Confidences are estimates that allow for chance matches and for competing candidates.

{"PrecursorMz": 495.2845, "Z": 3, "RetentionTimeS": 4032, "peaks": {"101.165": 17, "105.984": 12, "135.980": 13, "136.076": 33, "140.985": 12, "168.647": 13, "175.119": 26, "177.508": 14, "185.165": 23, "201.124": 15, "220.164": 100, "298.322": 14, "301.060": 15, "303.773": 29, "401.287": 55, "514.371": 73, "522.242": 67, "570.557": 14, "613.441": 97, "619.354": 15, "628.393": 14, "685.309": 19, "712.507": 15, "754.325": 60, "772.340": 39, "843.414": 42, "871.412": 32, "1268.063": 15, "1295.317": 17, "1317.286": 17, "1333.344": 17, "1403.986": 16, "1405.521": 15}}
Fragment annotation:
| m/z | ion |
|---|---|
| 136.076 | Y immonium |
| 175.119 | y1 |
| 401.287 | y3 |
| 514.371 | y4 |
| 522.242 | b4 |
| 613.441 | y5 |
| 685.309 | b5 |
| 712.507 | y6 |
| 754.325 | b6-H2O |
| 772.340 | b6 |
| 843.414 | a7 |
| 871.412 | b7 |
Leading candidate: RHP[+15.9949]DYSVVLLLR [0.70]; alternatively another sequence or form [0.30]
Neutral mass: 1482.832 Da

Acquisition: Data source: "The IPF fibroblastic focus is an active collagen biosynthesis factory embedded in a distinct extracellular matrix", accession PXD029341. Source organism: Homo sapiens. Sample conditions: material: lung tissue, laser capture microdissected; clinical group: idiopathic pulmonary fibrosis. Protein digestion was performed with trypsin. Run on Q Exactive HF, fragmented with HCD.